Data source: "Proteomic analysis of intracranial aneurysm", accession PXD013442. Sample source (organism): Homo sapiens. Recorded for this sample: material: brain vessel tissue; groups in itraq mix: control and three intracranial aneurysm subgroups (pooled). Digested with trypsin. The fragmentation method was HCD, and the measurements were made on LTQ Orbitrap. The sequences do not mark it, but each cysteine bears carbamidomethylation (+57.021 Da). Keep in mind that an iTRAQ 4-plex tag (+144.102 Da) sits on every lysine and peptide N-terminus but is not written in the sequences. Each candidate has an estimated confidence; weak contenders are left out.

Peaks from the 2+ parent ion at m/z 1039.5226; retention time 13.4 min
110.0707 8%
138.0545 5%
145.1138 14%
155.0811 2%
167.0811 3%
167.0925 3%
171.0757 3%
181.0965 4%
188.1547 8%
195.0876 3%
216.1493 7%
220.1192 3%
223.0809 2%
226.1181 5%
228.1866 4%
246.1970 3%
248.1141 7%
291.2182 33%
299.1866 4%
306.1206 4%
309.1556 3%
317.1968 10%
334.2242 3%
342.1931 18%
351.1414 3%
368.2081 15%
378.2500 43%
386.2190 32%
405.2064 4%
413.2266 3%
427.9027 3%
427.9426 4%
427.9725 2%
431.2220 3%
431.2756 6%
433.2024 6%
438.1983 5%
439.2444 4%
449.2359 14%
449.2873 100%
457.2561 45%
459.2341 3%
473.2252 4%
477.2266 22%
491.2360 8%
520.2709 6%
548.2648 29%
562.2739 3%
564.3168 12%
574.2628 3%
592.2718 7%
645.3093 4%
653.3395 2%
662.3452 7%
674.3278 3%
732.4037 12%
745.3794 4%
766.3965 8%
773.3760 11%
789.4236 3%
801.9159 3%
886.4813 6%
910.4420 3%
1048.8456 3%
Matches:
1. ATCAPQHGAPGPGPADASK	very strong, 99%
Mods: only the fixed ones
Chemical formula: C82[13C]6H140N26[15N]2O28S
Monoisotopic mass: 2077.0255 Da
Error: +2.5 ppm
Backbone bonds with an ion: 14 of 18
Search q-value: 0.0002
Stretches of unproven order: G8-G11, P14-A15
Matched peaks:
m/z 449.2873: y3
m/z 378.2500: y2
m/z 291.2182: y1
m/z 548.2648: b4
m/z 477.2266: b3
m/z 449.2359: a3
m/z 732.4037: y6
m/z 564.3168: y4
m/z 773.3760: b6
m/z 317.1968: b2
m/z 110.0707: imm(H)
m/z 491.2360: int. PQHGA
m/z 188.1547: a1
m/z 216.1493: b1
m/z 886.4813: y8
m/z 520.2709: a4
m/z 431.2756: y3-H2O
m/z 226.1181: int. PQ
m/z 438.1983: int. PGPAD
m/z 745.3794: a6
m/z 299.1866: b2-H2O
m/z 645.3093: b5
m/z 167.0925: int. HG-CO
m/z 195.0876: int. HG
m/z 309.1556: int. PGPG
m/z 910.4420: b7
m/z 789.4236: y7
m/z 155.0811: int. PG
m/z 653.3395: y13 2+